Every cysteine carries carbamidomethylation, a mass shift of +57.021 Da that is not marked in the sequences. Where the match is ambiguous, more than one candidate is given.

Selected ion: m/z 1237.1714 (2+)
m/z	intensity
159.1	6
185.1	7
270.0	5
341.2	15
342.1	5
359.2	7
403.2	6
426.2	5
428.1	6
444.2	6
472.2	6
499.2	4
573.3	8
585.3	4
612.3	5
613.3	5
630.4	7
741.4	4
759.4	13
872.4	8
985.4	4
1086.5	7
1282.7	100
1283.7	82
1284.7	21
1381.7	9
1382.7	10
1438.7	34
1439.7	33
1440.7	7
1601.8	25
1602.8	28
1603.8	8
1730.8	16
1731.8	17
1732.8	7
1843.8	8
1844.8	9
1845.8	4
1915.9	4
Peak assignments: 185.1 (y1+ +R(+10.01)), 403.2 (y3+ +FA), 573.3 (y5+ +AV), 759.4 (y7+ +GE), 985.4 (y9+ +LI), 1086.5 (y10+ +T), 1282.7 (y12+ +PV), 1381.7 (y13+ +V), 1438.7 (y14+ +G), 1730.8 (y16+ +EY), 1843.8 (y17+ +L), 359.2 (b3+ +WTA), 472.2 (b4+ +I), 630.4 (b6+ +SA), 741.4 (y7-H2O+), 270.0 (b2-H2O+), 341.2 (b3-H2O+), 612.3 (b6-H2O+), 444.2 (a4+), 872.4 (b8+ or y8+), 1601.8 (y15+ or b15+), 1283.7 (y12+ isotope), 1382.7 (y13+ isotope), 1439.7 (y14+ isotope), 1731.8 (y16+ isotope), 1844.8 (y17+ isotope)
Candidate: WTAISALEYGVPVTLIGEAVFAR(+10.01)
Certainty: 0.99
PTMs: a heavy SILAC label on R23
Intensity explained: 80%
Backbone bonds with an ion: 13 of 22
Protein: 6-phosphogluconate dehydrogenase, decarboxylating (PGD, P52209)
Residues: 266-288
Observed mass: 2472.328 Da

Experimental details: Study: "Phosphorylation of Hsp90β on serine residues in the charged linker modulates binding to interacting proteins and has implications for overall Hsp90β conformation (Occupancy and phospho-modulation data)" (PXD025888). The sample is from Homo sapiens. Hsp90β immunopurified, SDS-PAGE, trypsin/LysC digestion, SILAC heavy reference mixed 1:1; or miST digestion with TiO2 phosphopeptide enrichment. Orbitrap Fusion, nanoLC C18, PRM or DDA. Instrument for these spectra: Orbitrap Fusion. MS2 resolution: low (0.5 m/z tolerance).